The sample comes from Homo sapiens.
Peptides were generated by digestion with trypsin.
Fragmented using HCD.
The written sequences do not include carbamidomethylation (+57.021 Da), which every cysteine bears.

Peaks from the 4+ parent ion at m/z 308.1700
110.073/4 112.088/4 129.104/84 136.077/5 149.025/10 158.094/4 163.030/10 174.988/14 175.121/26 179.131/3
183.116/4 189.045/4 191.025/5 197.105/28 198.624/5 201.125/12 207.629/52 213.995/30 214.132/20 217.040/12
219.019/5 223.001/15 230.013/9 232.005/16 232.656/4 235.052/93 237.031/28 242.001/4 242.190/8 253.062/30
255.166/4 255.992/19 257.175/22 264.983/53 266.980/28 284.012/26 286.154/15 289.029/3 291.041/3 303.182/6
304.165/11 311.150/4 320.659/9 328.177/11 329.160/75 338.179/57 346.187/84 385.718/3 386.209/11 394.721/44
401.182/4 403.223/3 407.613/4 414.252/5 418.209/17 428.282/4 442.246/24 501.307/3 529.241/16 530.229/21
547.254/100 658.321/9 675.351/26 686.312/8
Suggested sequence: GRDILKENER (very strong)
Molecular formula: C50H88N18O18; Error: -1.2 ppm; Bond coverage: 8 of 9; From protein: Contactin-4 (CNTN4, Q8IWV2); Organism: Homo sapiens
Ion assignments: Imm-R-NH3 (112.088); y1-NH3 (158.094); y1 (175.121); b2-NH3 (197.105); b2 (214.132); int LK (242.190); y2-H2O (286.154); y2 (304.165); b3-H2O (311.150); b3 (329.160); y5^2 (338.179); y6-H2O^2 (385.718); y6-NH3^2 (386.209); y6^2 (394.721); y3-NH3 (401.182); a4 (414.252); y3 (418.209); b4 (442.246); y4-H2O (529.241); y4-NH3 (530.229); y4 (547.254); y5-NH3 (658.321); y5 (675.351)